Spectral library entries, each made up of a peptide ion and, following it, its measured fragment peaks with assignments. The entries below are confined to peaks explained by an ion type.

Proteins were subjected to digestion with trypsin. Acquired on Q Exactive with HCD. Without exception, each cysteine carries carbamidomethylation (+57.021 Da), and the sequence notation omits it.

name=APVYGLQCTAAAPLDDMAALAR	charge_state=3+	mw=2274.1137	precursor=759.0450
|| peak_mz || Relative intensity [%] || annotation ||
|| 133.0431 || 3 || C(cam) immonium ||
|| 141.1022 || 4 || a2 ||
|| 169.0972 || 7 || b2 ||
|| 175.1192 || 8 || y1 ||
|| 183.1492 || 22 || int. PL-28 ||
|| 211.1441 || 9 || int. PL ||
|| 246.1559 || 4 || y2 ||
|| 268.1655 || 5 || b3 ||
|| 326.1704 || 9 || int. PLD ||
|| 359.2413 || 3 || y3 ||
|| 430.2782 || 8 || y4 ||
|| 488.2515 || 4 || b5 ||
|| 501.3146 || 13 || y5 ||
|| 536.7767 || 24 || y10(2+) ||
|| 601.3359 || 9 || b6 ||
|| 632.3565 || 22 || y6 ||
|| 658.3574 || 4 || int. PVYGLQ ||
|| 729.3928 || 12 || b7 ||
|| 747.3823 || 21 || y7 ||
|| 862.4090 || 45 || y8 ||
|| 889.4222 || 4 || b8 ||
|| 972.4623 || 13 || b9-18 ||
|| 975.4933 || 22 || y9 ||
|| 990.4699 || 9 || b9 ||
|| 1061.5099 || 12 || b10 ||
|| 1072.5460 || 100 || y10 ||
|| 1132.5516 || 8 || b11 ||
|| 1143.5815 || 11 || y11 ||
|| 1203.5865 || 5 || b12 ||
|| 1214.6195 || 9 || y12 ||
Confidence: confident

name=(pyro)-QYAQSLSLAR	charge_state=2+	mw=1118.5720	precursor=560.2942
|| peak_mz || Relative intensity [%] || annotation ||
|| 101.0712 || 14 || Q immonium ||
|| 136.0757 || 11 || Y immonium ||
|| 175.1193 || 22 || y1 ||
|| 200.1028 || 20 || int. AQ ||
|| 201.1236 || 25 || int. SL ||
|| 246.1565 || 14 || y2 ||
|| 247.1080 || 16 || a2 ||
|| 275.1021 || 9 || b2 ||
|| 318.1468 || 8 || a3 ||
|| 342.2133 || 4 || y3-17 ||
|| 346.1388 || 20 || b3 ||
|| 359.2410 || 11 || y3 ||
|| 363.1653 || 10 || int. YAQ ||
|| 378.7224 || 12 || y7-18(2+) ||
|| 446.2715 || 56 || y4 ||
|| 474.2025 || 5 || b4 ||
|| 543.2183 || 7 || b5-18 ||
|| 628.3820 || 4 || y6-18 ||
|| 646.3885 || 100 || y6 ||
|| 756.4375 || 5 || y7-18 ||
|| 757.4174 || 25 || y7-17 ||
|| 774.4478 || 19 || y7 ||
Confidence: confident

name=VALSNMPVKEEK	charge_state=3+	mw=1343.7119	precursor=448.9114
|| peak_mz || Relative intensity [%] || annotation ||
|| 104.0534 || 10 || M immonium ||
|| 129.1027 || 23 || y1-18 ||
|| 130.0864 || 12 || y1-17 ||
|| 143.1180 || 59 || a2 ||
|| 147.1130 || 15 || y1 ||
|| 157.1338 || 38 || int. AL-28 ||
|| 171.1128 || 39 || b2 ||
|| 173.1286 || 7 || int. LS-28 ||
|| 185.1285 || 17 || int. AL ||
|| 201.1233 || 11 || int. LS ||
|| 202.0823 || 32 || int. SN ||
|| 258.1449 || 13 || y2-18 ||
|| 276.1552 || 11 || y2 ||
|| 297.1567 || 7 || int. LSN-18 ||
|| 315.1659 || 16 || int. LSN ||
|| 325.2251 || 10 || int. PVK ||
|| 333.1235 || 7 || int. SNM ||
|| 365.2107 || 8 || y6(2+) ||
|| 387.1883 || 8 || y3-18 ||
|| 405.1988 || 8 || y3 ||
|| 430.7314 || 5 || y7(2+) ||
|| 454.2672 || 11 || int. PVKE ||
|| 531.2691 || 24 || y9(2+) ||
|| 533.2915 || 18 || y4 ||
|| 587.8092 || 13 || y10(2+) ||
|| 623.3343 || 14 || y11(2+) ||
|| 711.3980 || 5 || y6-18 ||
|| 729.4147 || 100 || y6 ||
|| 860.4548 || 19 || y7 ||
|| 974.5007 || 15 || y8 ||
|| 1044.5018 || 6 || y9-17 ||
|| 1061.5223 || 28 || y9 ||
Confidence: confident